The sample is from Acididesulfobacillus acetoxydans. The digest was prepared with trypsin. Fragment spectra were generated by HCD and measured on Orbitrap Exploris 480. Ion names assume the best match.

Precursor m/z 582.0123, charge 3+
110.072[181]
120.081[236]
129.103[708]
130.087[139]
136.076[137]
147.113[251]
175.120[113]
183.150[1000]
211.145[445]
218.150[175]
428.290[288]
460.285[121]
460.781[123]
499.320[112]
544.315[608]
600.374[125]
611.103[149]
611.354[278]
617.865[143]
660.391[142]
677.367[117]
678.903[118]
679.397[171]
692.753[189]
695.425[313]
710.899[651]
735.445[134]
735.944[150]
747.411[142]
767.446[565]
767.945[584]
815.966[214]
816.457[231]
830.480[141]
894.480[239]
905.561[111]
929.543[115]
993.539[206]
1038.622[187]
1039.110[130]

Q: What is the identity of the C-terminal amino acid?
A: That is lysine (K).

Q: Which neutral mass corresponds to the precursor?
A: 1743.015 Da; that is (m/z − 1.00728) times 3.

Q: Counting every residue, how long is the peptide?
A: It contains 16 residues.

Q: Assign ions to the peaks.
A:
147.113	y1 +K
218.150	y2 +A
428.290	y4 +PL
499.320	y5 +A
600.374	y6 +T
747.411	y7 +M(+15.99)
894.480	y8 +F
993.539	y9 +V
617.865	y11^2 +LK
710.899	y13^2 +GE
767.446	y14^2 +L
815.966	y15^2 +P
544.315	y15^3
211.145	b2 +LP
129.103	y1-H2O
130.087	y1-NH3
830.480	y8-CH4SO
929.543	y9-CH4SO
678.903	y13-CH4SO^2
735.445	y14-CH4SO^2
183.150	a2
120.081	imm(F)
735.944	y14-CH4SO^2 isotope
767.945	y14^2 isotope

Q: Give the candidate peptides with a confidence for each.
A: LPLGELKVFM(+15.99)TAPLAK
Match confidence: 0.99
Other possibilities: n/a